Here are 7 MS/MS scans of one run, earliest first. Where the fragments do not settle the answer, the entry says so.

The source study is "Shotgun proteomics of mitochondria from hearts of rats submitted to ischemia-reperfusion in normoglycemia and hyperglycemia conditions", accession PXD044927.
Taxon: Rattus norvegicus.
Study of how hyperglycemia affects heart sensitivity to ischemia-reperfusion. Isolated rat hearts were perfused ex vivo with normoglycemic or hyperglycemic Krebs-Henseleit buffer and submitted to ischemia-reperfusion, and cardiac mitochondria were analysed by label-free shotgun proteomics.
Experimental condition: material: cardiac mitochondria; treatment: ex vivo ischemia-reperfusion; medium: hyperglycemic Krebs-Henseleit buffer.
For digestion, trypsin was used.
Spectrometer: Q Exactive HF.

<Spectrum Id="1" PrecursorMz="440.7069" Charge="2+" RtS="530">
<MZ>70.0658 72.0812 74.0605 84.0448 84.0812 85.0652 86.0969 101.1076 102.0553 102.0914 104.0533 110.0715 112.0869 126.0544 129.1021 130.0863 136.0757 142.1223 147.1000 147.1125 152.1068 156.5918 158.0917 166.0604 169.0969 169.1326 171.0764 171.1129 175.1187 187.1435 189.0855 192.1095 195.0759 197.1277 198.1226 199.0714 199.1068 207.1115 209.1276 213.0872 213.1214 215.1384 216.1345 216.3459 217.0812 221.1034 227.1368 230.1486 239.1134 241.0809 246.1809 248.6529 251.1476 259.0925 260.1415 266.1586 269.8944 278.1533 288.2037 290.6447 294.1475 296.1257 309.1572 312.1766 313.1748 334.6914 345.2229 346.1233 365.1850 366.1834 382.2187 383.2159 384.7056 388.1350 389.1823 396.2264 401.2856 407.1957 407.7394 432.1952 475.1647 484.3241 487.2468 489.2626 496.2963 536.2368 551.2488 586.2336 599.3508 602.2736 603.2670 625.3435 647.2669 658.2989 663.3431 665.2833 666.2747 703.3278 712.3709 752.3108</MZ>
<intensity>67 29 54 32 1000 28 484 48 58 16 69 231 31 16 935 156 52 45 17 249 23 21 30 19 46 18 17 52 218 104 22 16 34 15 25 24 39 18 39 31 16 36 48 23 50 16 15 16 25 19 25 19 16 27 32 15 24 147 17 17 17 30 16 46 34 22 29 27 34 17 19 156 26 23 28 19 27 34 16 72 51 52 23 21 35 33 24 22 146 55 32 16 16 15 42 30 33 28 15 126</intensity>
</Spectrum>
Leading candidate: KSEEEMK (high)
Molecular formula: C35H61N9O15S; Calculated monoisotopic mass: 879.4008 Da; Cleavages seen: 6 of 6; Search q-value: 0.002; Order not shown by the fragments: none
Peaks accounted for:
- y1, 147.1125
- y2, 278.1533
- y3, 407.1957
- y4, 536.2368
- y5, 665.2833
- y6, 752.3108
- b2, 216.1345
- b5, 603.2670
- y1-18, 129.1021
- y1-17, 130.0863
- y2-18, 260.1415
- y3-18, 389.1823
- y5-18, 647.2669
- b2-18, 198.1226
- b2-17, 199.1068
- b5-17, 586.2336
- a1, 101.1076
- prec-17^2, 432.1952
- imm. E-18, 84.0448
- imm. K-17, 84.0812
- imm. E, 102.0553
- imm. M, 104.0533

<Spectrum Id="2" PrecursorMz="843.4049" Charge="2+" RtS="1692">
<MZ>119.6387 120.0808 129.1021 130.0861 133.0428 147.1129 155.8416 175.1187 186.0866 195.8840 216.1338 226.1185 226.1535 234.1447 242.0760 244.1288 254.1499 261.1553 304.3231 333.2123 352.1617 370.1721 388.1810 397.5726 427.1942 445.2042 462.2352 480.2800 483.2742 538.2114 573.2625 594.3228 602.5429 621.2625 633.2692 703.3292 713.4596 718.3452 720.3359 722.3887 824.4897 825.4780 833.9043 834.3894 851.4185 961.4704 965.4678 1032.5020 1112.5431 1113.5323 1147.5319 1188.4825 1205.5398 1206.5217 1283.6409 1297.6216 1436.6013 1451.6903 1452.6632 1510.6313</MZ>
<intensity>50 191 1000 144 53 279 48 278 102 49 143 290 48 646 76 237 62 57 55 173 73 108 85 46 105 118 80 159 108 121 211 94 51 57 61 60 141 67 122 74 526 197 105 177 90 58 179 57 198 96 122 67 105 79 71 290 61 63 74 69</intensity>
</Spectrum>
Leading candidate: GSDKGQFNEQNFVSK picked at isotope +1 (high)
Molecular formula: C72H109N21O26; Calculated monoisotopic mass: 1683.7853 Da; Cleavages seen: 11 of 14; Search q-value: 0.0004; Order not shown by the fragments: G1-K4
Peaks accounted for:
- y1, 147.1129
- y2, 234.1447
- y3, 333.2123
- y4, 480.2800
- y5, 594.3228
- y6, 722.3887
- y7, 851.4185
- y8, 965.4678
- y9, 1112.5431
- y11, 1297.6216
- b4, 388.1810
- b5, 445.2042
- b6, 573.2625
- b7, 720.3359
- b8, 834.3894
- b11, 1205.5398
- y1-18, 129.1021
- y1-17, 130.0861
- y2-18, 216.1338
- b3-18, 242.0760
- b4-18, 370.1721
- b5-18, 427.1942
- b7-17^2, 352.1617
- b11-17, 1188.4825
- prec-18^2, 833.9043
- int(GQ), 186.0866
- int(DK), 244.1288
- imm. F, 120.0808

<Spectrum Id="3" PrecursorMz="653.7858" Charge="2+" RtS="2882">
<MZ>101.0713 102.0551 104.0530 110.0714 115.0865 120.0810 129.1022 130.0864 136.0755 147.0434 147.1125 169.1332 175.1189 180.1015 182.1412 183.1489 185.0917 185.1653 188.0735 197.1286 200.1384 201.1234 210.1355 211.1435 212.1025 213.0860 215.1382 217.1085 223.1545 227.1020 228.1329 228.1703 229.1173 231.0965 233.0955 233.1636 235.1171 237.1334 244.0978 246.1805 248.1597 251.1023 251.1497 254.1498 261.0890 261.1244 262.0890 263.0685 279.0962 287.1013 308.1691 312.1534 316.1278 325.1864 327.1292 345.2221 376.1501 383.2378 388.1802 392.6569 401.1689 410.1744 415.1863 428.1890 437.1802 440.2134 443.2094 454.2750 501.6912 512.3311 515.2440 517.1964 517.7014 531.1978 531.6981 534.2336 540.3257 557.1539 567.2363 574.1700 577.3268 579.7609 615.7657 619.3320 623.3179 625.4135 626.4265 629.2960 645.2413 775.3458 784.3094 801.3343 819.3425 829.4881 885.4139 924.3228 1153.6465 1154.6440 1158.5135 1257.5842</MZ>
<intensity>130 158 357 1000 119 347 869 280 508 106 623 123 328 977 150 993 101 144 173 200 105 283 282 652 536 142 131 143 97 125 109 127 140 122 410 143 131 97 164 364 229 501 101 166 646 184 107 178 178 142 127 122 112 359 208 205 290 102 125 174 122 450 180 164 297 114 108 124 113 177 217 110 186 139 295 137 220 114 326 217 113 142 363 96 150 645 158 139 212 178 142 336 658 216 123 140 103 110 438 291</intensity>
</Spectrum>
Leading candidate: DYPLPDVAHVK plus an iron(III) ion in place of three protons (+52.911 Da), site not determined (medium)
Peaks accounted for:
- y1, 147.1125
- y2, 246.1805
- y3, 383.2378
- y4, 454.2750
- b2, 279.0962
- b3, 376.1501
- b8, 924.3228
- b9^2, 531.1978
- y1-18, 129.1022
- y1-17, 130.0864
- y2-18, 228.1703
- b2-18, 261.0890
- a2, 251.1023
- imm. H, 110.0714
- imm. Y, 136.0755

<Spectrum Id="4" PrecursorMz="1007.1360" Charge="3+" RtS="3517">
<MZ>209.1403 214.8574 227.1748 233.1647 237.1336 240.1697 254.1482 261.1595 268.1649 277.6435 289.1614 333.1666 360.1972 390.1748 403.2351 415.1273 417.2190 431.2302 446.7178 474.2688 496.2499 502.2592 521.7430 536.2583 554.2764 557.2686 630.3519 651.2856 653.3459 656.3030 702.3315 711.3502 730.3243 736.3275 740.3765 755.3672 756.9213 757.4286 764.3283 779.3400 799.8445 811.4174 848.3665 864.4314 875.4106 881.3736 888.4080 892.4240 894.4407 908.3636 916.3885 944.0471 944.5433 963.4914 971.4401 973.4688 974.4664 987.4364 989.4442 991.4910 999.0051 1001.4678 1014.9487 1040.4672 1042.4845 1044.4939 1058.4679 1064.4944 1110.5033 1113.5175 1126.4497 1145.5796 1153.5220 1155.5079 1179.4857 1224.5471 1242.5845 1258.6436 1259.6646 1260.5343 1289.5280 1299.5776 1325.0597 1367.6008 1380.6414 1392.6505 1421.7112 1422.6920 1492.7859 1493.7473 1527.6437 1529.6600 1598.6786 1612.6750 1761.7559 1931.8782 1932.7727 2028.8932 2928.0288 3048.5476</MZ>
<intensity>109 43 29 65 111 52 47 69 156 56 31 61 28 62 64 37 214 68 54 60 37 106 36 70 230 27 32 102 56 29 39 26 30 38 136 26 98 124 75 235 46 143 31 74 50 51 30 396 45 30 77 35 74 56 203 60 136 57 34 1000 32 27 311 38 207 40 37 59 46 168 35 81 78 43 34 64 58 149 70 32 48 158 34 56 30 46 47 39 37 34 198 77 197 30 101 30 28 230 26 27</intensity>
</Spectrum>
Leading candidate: no peptide assigned

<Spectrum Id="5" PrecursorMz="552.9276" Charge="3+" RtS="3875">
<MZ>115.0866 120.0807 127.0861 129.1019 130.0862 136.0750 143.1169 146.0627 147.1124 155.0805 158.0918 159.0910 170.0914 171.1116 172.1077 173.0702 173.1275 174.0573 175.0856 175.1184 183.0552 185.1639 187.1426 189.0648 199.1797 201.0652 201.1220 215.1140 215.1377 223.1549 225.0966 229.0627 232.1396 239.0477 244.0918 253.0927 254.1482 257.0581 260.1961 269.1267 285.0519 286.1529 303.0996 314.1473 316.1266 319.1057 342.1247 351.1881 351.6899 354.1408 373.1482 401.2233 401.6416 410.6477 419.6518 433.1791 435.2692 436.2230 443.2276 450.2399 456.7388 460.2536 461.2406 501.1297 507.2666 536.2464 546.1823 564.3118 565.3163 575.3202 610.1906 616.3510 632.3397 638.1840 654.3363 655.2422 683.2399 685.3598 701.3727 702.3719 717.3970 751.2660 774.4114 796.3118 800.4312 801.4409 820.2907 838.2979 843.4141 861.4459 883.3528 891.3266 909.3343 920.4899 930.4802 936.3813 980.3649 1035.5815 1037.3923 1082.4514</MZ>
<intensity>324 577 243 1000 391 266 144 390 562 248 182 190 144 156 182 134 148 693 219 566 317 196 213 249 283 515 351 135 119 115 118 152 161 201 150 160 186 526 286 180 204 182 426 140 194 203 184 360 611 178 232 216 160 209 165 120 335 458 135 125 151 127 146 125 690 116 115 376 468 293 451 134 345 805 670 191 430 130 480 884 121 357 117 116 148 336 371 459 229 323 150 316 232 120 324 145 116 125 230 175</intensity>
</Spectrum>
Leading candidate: C[Nethylmaleimide]TTDHISAAGPW[Dioxidation]LK (fairly high)
Molecular formula: C72H109N19O24S; Calculated monoisotopic mass: 1655.7614 Da; Cleavages seen: 9 of 13; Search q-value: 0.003; Order not shown by the fragments: C1-T2, T3-D4, P11-W12
Peaks accounted for:
- y1, 147.1124
- y2, 260.1961
- y4, 575.3202
- y5, 632.3397
- y7, 774.4114
- y8, 861.4459
- y12^3, 443.2276
- b4, 546.1823
- b5, 683.2399
- b5^2, 342.1247
- b7, 883.3528
- b10, 1082.4514
- y1-18, 129.1019
- y1-17, 130.0862
- y3-18, 460.2536
- y3-17, 461.2406
- b7-18^2, 433.1791
- b8-18, 936.3813
- a1, 201.0652
- imm. W, 159.0910

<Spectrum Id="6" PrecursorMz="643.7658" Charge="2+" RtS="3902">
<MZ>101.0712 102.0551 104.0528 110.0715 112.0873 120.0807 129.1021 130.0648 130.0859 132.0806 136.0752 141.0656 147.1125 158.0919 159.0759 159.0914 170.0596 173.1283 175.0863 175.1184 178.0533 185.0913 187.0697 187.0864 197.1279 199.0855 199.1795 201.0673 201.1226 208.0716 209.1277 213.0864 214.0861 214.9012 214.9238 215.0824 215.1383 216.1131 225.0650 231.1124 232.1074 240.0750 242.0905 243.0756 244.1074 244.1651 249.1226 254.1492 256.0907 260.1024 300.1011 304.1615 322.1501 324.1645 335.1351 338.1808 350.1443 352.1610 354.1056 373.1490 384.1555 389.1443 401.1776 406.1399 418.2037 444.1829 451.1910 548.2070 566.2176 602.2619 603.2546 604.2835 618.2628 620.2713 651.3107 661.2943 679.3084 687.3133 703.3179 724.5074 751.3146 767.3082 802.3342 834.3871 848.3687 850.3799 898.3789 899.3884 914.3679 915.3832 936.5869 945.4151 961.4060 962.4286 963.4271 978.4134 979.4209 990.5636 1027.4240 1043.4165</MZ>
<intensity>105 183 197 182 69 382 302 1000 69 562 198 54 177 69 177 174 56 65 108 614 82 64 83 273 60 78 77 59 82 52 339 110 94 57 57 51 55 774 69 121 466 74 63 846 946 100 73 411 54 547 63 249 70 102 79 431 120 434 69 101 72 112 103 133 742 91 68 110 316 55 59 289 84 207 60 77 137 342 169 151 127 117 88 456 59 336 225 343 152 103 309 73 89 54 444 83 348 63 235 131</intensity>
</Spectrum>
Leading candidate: GWEFM[Dioxidation]WNER (fairly high)
Molecular formula: C58H75N15O17S; Calculated monoisotopic mass: 1285.5186 Da; Cleavages seen: 7 of 8; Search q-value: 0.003; Order not shown by the fragments: G1-W2
Peaks accounted for:
- y1, 175.1184
- y2, 304.1615
- y3, 418.2037
- y4, 604.2835
- y5, 767.3082
- y5^2, 384.1555
- y6, 914.3679
- y7, 1043.4165
- b2, 244.1074
- b3, 373.1490
- y1-17, 158.0919
- y3-17, 401.1776
- a2, 216.1131
- imm. E, 102.0551
- imm. M, 104.0528
- imm. R-17, 112.0873
- imm. F, 120.0807
- imm. W, 159.0914

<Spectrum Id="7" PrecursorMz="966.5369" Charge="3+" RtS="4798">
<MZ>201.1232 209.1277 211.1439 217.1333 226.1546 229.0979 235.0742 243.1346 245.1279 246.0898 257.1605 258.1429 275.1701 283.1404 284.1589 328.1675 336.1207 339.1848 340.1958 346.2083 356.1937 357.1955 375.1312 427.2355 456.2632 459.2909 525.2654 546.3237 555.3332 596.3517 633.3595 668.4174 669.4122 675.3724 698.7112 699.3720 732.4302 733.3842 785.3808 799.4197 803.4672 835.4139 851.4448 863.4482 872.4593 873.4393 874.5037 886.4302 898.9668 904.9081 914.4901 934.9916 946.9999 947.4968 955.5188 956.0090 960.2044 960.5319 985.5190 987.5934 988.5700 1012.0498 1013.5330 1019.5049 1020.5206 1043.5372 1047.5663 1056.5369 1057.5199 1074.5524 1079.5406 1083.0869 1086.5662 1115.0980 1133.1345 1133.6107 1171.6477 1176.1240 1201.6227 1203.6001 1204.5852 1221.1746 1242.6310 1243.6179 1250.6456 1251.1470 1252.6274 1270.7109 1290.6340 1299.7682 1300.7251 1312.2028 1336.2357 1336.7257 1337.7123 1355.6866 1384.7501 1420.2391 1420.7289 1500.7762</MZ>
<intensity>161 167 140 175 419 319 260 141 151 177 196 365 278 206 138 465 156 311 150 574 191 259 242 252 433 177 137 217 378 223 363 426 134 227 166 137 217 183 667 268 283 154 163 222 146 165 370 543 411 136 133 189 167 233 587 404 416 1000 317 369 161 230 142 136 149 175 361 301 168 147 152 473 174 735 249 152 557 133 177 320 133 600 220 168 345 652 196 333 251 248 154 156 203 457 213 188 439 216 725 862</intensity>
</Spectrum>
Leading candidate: KPMVVLGSSALQRDDGAAILAAVSSIAQK picked at isotope +1 (high)
Molecular formula: C125H218N36O40S; Calculated monoisotopic mass: 2895.5852 Da; Cleavages seen: 19 of 28; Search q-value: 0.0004; Order not shown by the fragments: S8-D15, G16-A17, Q28-K29
Peaks accounted for:
- y2, 275.1701
- y3, 346.2083
- y4, 459.2909
- y5, 546.3237
- y6, 633.3595
- y7, 732.4302
- y8, 803.4672
- y9, 874.5037
- y10, 987.5934
- y14, 1299.7682
- y22^2, 1086.5662
- y23^2, 1115.0980
- y24^2, 1171.6477
- y25^2, 1221.1746
- y26^2, 1270.7109
- y27^2, 1336.2357
- y28^2, 1384.7501
- b2, 226.1546
- b3, 357.1955
- b4, 456.2632
- b5, 555.3332
- b6, 668.4174
- b15^2, 799.4197
- b17^2, 863.4482
- b18^2, 898.9668
- b19^2, 955.5188
- b20^2, 1012.0498
- b21^2, 1047.5663
- b22^2, 1083.0869
- b24^2, 1176.1240
- y2-18, 257.1605
- y2-17, 258.1429
- y15-17^2, 699.3720
- b2-17, 209.1277
- b3-18, 339.1848
- b14-17^2, 733.3842
- b19-17^2, 946.9999
- prec-18^3, 960.2044
- prec-17^3, 960.5319
- int(SI), 201.1232
- int(PMV), 328.1675
- int(PMVV), 427.2355
- b19-17^2 13C, 947.4968
- y27^2 13C, 1336.7257